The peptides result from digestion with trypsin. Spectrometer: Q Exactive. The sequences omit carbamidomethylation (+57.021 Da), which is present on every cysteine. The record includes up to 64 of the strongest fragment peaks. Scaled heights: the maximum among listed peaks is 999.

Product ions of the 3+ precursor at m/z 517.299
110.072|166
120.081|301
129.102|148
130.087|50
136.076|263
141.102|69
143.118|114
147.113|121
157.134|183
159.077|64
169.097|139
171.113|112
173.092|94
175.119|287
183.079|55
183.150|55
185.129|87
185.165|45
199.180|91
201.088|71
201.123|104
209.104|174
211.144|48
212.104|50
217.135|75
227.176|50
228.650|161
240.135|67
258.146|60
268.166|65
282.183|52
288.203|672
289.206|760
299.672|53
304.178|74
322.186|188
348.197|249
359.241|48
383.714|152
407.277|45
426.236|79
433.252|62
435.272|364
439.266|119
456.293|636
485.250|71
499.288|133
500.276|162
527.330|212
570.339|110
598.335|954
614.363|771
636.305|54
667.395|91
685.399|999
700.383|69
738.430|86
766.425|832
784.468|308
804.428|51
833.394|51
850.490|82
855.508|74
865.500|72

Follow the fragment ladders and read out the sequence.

The uncharged mass of the precursor at m/z 517.299 (3+) is 1548.875 Da.

y ions: C-terminus first, starting mass water plus a proton (19.018):
y1 175.119: +156.101 = R
y3 359.241: +184.122 = a gap that fits A + L/I (order open)
y4 456.293: +97.052 = P
y5 527.330: +71.037 = A
y6 614.363: +87.033 = S
y7 685.399: +71.036 = A
y8 784.468: +99.069 = V
y9 855.508: +71.040 = A
Last y -> MH+ (whole peptide): 694.37 = residues left unassigned

b series, N-terminal end first, starting from the mass of a proton (1.007):
b2 209.104: +208.097 = a gap that fits A + H (order open)
b3 322.186: +113.082 = L/I
b4 435.272: +113.086 = L/I
b5 598.335: +163.063 = Y
b7 766.425: +168.090 = a gap that fits A + P (order open)
b8 865.500: +99.075 = V

Joining the ladders at b 598.335 and y 855.508: 97.05 = P

Putting the steps together: <208.097>LLYPAVASAP<184.122>R. This is not a full sequence. Leu and Ile weigh the same, so both are written L.

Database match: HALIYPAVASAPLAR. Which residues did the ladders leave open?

The gap of 208.097 is HA, calculated 208.096.
The gap of 184.122 is LA, calculated 184.121.
The peptide's calculated mass is 1548.878 Da.

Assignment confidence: near certain
Peak annotations: 175.119 (y1 +R), 359.241 (y3 +LA), 456.293 (y4 +P), 228.650 (y4²⁺), 527.330 (y5 +A), 614.363 (y6 +S), 685.399 (y7 +A), 784.468 (y8 +V), 855.508 (y9 +A), 209.104 (b2 +HA), 322.186 (b3 +L), 435.272 (b4 +I), 598.335 (b5 +Y), 299.672 (b5²⁺), 348.197 (b6²⁺ +P), 766.425 (b7 +A), 383.714 (b7²⁺), 865.500 (b8 +V), 433.252 (b8²⁺), 439.266 (y4-NH3), 667.395 (y7-H2O), 304.178 (b3-H2O), 407.277 (a4), 570.339 (a5), 738.430 (a7), 141.102 (internal-PA-CO), 143.118 (internal-AV-CO), 157.134 (internal-AL-CO), 159.077 (internal-AS), 169.097 (internal-PA), 171.113 (internal-AV), 183.150 (internal-PL-CO), 185.129 (internal-AL), 199.180 (internal-LI-CO), 211.144 (internal-PL), 227.176 (internal-LI), 240.135 (internal-VAS-H2O), 258.146 (internal-VAS), 268.166 (internal-PAV), 282.183 (internal-APL), 426.236 (internal-PAVAS), 110.072 (imm H), 136.076 (imm Y)